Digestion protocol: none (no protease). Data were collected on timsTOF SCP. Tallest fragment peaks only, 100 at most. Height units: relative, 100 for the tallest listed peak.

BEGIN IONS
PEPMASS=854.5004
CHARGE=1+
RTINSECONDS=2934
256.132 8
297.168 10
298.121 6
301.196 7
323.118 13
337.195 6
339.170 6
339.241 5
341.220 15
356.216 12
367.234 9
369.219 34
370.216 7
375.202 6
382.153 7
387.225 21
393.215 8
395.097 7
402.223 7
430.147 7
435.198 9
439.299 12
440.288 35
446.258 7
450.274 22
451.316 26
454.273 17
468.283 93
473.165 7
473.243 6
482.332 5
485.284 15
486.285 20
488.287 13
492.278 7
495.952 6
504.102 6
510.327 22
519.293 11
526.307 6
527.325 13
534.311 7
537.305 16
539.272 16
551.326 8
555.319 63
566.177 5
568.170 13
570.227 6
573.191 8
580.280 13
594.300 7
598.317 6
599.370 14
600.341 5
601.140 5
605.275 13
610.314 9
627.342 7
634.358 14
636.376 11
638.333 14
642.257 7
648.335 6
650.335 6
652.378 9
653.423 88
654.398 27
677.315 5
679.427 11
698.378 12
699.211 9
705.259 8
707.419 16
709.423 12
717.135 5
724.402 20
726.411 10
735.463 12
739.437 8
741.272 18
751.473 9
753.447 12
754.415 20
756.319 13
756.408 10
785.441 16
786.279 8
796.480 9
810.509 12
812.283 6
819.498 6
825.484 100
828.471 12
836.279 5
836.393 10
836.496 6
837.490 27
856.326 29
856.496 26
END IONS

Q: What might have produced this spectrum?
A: TPGLVSPAL (99%)

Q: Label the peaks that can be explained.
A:
468.283 b5
555.319 b6
440.288 a5
369.219 b4
837.490 precursor-NH3
450.274 b5-H2O
387.225 y4
486.285 y5
454.273 internal PGLVS
537.305 b6-H2O
341.220 a4
599.370 y6
634.358 b7-H2O
527.325 a6
753.447 y8
735.463 y8-H2O
367.234 internal PGLV
652.378 b7
256.132 b3
551.326 internal PGLVSP
370.216 b4+i
836.496 precursor-H2O

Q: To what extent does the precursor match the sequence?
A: The theoretical value, m/z 854.4982, yields a relative error of +2.6 ppm.

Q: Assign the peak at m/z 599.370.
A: Peak at m/z 599.370, assigned y6: the last 6 residues (LVSPAL), charge 1+.

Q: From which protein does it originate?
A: Poly(U)-binding-splicing factor PUF60 (PUF60, Q9UHX1), residues 350 to 358.